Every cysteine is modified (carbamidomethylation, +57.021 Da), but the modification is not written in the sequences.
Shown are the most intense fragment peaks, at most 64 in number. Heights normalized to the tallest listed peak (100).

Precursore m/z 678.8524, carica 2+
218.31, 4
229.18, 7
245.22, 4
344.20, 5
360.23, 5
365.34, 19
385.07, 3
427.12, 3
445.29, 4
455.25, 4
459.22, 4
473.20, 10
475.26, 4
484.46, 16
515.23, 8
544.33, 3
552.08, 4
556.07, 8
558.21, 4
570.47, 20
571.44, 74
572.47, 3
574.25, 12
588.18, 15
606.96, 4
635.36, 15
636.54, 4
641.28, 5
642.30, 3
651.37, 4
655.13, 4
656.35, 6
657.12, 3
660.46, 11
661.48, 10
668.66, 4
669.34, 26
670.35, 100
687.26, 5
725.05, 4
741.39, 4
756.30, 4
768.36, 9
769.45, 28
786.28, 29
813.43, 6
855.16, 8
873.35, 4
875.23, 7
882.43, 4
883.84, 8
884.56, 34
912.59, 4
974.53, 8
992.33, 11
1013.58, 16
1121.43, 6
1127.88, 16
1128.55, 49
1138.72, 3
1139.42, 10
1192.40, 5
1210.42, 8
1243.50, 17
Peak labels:
484.46: y4
571.44: y5
670.35: y6
769.45: y7
884.56: y8
1013.58: y9
1128.55: y10
1243.50: y11
229.18: b2
344.20: b3
473.20: b4
588.18: b5
687.26: b6
786.28: b7
873.35: b8
455.25: b4-H2O
669.34: b6-H2O
768.36: b7-H2O
445.29: a4
572.47: y5 iso1
Peptide call: IDDEDVVSLFAK[+6.0201] - 0.99
PTMs: a heavy SILAC label on K12
Molecular formula: C54[13C]6H95N13O22
Theoretical neutral mass: 1355.6916 Da
Matched intensity: 61%
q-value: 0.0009
Source protein: Ribosome-interacting GTPase 2 (RBG2, P53295)
Species: Saccharomyces cerevisiae
Stretches of unproven order: L9-K12

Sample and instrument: Organism(s): Saccharomyces cerevisiae. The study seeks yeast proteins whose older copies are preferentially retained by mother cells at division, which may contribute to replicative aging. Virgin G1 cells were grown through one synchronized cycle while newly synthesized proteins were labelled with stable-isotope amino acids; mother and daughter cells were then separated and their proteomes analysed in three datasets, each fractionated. Sample conditions: run type: fraction series; material: daughter cells; time: one synchronized cell cycle from virgin G1 cells; fraction: 1. For digestion, trypsin was used. MS/MS acquired on LTQ Orbitrap. MS2 resolution: low (0.5 m/z tolerance).